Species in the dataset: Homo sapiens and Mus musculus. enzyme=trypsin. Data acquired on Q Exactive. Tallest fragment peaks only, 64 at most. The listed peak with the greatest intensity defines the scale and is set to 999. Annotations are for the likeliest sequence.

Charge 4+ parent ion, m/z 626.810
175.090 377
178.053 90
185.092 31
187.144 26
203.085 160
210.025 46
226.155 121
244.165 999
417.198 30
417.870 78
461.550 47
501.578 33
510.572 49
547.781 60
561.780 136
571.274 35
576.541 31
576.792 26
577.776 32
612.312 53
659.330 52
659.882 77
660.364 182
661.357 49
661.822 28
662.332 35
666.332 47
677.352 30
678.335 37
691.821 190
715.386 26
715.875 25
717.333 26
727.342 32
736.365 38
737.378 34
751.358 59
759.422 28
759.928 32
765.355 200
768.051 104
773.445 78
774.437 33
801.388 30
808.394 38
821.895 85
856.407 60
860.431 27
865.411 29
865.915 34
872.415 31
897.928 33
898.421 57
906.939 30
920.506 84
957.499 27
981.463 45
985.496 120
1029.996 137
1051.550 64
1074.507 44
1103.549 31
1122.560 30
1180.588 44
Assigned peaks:
| m/z | ion |
|---|---|
| 244.165 | y2 +PK |
| 660.364 | y6 |
| 773.445 | y7 +L |
| 920.506 | y8 +F |
| 1051.550 | y9 +M |
| 1180.588 | y10 +E |
| 659.330 | y11 2+ +H |
| 715.875 | y12 2+ +I |
| 768.051 | y20 3+ |
| 203.085 | b2 +MA |
| 1074.507 | b10 |
| 727.342 | b13 2+ +IHE |
| 226.155 | y2-H2O |
| 808.394 | y14-NH3 2+ |
| 175.090 | a2 |
| 185.092 | internal PS |
| 417.198 | internal STLD |
Putative peptide: MAPSAEERTTIHEMFLSTLDPK - 90%
Modified residues: none | Theoretical neutral mass: 2503.2087 Da | Share of listed intensity explained: 49% | Source protein: Acyl-coenzyme A thioesterase 9, mitochondrial (ACOT9, Q9Y305) | Protein positions: 251-272 | Protein's organism: Homo sapiens | Observed mass: 2503.211 Da | Residues whose order the peaks leave open: M1-A2, P3-T10, S17-D20, P21-K22